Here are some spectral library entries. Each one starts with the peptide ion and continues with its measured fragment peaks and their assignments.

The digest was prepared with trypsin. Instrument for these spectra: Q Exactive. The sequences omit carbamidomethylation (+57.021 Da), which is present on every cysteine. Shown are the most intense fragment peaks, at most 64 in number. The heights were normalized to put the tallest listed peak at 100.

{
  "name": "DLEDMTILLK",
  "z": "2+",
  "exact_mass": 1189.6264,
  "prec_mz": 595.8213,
  "peaks": [[84.045, 2, "imm(E-H2O)"], [84.082, 6, "imm(K-NH3)"], [86.096, 2, "imm(L/I)"], [86.097, 65], [88.040, 4, "a1+"], [89.873, 2], [100.757, 2], [101.072, 2], [102.056, 8, "imm(E)"], [104.053, 5, "imm(M)"], [110.072, 4], [113.745, 2], [120.081, 13], [129.103, 10, "y1-H2O+"], [129.416, 2], [130.087, 4, "y1-NH3+"], [136.076, 11], [141.102, 2], [147.113, 16, "y1+"], [148.565, 2], [157.134, 2], [159.092, 1], [175.119, 2], [176.759, 1], [183.113, 5], [187.144, 1, "int TI-CO"], [197.129, 2, "int TI-H2O"], [199.181, 2, "int IL-CO"], [201.124, 100, "a2+"], [213.087, 2], [215.139, 12, "int TI"], [218.150, 1], [227.176, 4, "int IL"], [228.775, 1], [229.119, 15, "b2+"], [243.134, 2, "int LE"], [260.197, 7, "y2+"], [278.811, 1], [285.010, 1], [300.156, 2], [304.343, 4], [310.212, 1, "int TIL-H2O"], [328.168, 2], [328.223, 1, "int TIL"], [330.112, 2, "int DMT-H2O"], [348.123, 2, "int DMT"], [355.070, 2], [357.067, 1], [358.161, 2, "b3+"], [365.220, 2], [373.281, 10, "y3+"], [443.197, 2], [459.155, 4], [461.207, 2, "int DMTI"], [470.261, 1], [486.366, 2, "y4+"], [554.228, 1], [572.239, 4], [587.413, 2, "y5+"], [718.454, 4, "y6+"], [833.482, 7, "y7+"], [944.513, 1, "y8-H2O+"], [962.525, 9, "y8+"], [1084.424, 1]]
}
ID confidence: 0.99